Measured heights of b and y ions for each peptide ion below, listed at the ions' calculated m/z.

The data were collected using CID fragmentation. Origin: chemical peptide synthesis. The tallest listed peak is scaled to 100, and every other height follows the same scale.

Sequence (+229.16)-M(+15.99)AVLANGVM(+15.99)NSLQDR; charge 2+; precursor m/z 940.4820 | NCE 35
547.31; 50% = b3
660.40; 50% = b4
731.43; 50% = b5
1149.53; 50% = y10
1220.57; 100% = y11
1333.65; 100% = y12
1705.85; 100% = b14

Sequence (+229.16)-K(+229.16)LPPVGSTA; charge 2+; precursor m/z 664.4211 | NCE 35
434.22; 15% = y5
447.81; 4% = b4^2+
497.35; 47% = b5^2+
525.86; 40% = b6^2+
531.28; 7% = y6
569.37; 71% = b7^2+
587.43; 48% = b1
619.90; 78% = b8^2+
628.33; 100% = y7
700.51; 82% = b2
741.41; 9% = y8
797.56; 4% = b3
993.69; 8% = b5
1050.71; 4% = b6
1137.74; 4% = b7

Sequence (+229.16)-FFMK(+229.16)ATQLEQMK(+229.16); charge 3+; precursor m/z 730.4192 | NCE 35
318.19; 2% = y3^2+
376.28; 73% = y1
377.24; 33% = b1
439.25; 1% = y5^2+
503.28; 1% = y6^2+
507.32; 61% = y2
524.31; 13% = b2
542.32; 34% = b5^2+
553.81; 5% = y7^2+
589.33; 5% = y8^2+
592.85; 37% = b6^2+
635.37; 64% = y3
655.35; 16% = b3
656.88; 79% = b7^2+
713.42; 62% = b8^2+
764.42; 58% = y4
767.96; 15% = y9^2+
777.94; 100% = b9^2+
833.48; 35% = y10^2+
841.97; 53% = b10^2+
877.50; 41% = y5
907.01; 47% = y11^2+
907.49; 62% = b11^2+
1005.56; 17% = y6
1012.61; 6% = b4
1083.64; 15% = b5
1106.61; 14% = y7
1177.64; 10% = y8
1184.69; 5% = b6
1312.75; 4% = b7
1425.83; 3% = b8
1554.88; 2% = b9
1682.93; 2% = b10

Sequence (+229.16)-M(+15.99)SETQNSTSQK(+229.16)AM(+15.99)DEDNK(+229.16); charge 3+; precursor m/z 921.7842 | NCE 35
490.32; 80% = y2
734.39; 60% = y4
1015.48; 80% = b14^2+
1086.04; 20% = y15^2+
1137.52; 100% = b16^2+
1194.07; 20% = y17^2+

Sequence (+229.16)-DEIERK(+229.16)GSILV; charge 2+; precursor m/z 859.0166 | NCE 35
345.20; 14% = b1
474.24; 7% = b2
501.34; 10% = y7^2+
565.86; 2% = y8^2+
587.32; 5% = b3
615.37; 5% = b6^2+
622.40; 13% = y9^2+
643.88; 6% = b7^2+
687.39; 100% = b8^2+
716.37; 16% = b4
743.94; 37% = b9^2+
800.48; 84% = b10^2+
872.47; 3% = b5
1001.67; 20% = y7
1130.71; 3% = y8
1243.79; 5% = y9
1372.84; 7% = y10
1373.78; 7% = b8
1486.86; 1% = b9

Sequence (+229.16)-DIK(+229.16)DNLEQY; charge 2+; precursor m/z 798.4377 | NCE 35
310.14; 1% = y2
345.20; 12% = b1
458.28; 2% = b2
465.79; 50% = b4^2+
522.81; 13% = b5^2+
579.35; 18% = b6^2+
643.87; 76% = b7^2+
666.31; 2% = y5
707.90; 100% = b8^2+
781.34; 4% = y6
815.54; 3% = b3
930.57; 16% = b4
1044.61; 3% = b5
1138.59; 4% = y7
1157.69; 4% = b6
1251.68; 10% = y8
1286.74; 8% = b7

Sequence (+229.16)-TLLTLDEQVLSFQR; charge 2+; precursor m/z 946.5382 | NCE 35
303.18; 6% = y2
331.22; 17% = b1
444.30; 32% = b2
450.25; 5% = y3
537.28; 19% = y4
557.39; 43% = b3
650.36; 16% = y5
658.43; 29% = b4
749.43; 10% = y6
771.52; 18% = b5
877.49; 27% = y7
886.54; 97% = b6
1006.53; 100% = y8
1015.59; 20% = b7
1121.56; 37% = y9
1143.65; 22% = b8
1234.64; 34% = y10
1242.71; 26% = b9
1335.69; 64% = y11
1355.80; 26% = b10
1442.83; 5% = b11
1448.77; 36% = y12
1561.86; 26% = y13
1717.96; 6% = b13

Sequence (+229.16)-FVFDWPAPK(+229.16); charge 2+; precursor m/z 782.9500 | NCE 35
376.28; 8% = y1
377.24; 10% = b1
473.33; 43% = y2
476.31; 10% = b2
544.37; 7% = y3
545.30; 1% = y7^2+
623.38; 8% = b3
641.42; 39% = y4
738.40; 100% = b4
827.50; 66% = y5
924.48; 28% = b5
942.52; 6% = y6
1021.53; 2% = b6
1089.59; 10% = y7
1092.57; 15% = b7
1188.66; 8% = y8
1189.62; 3% = b8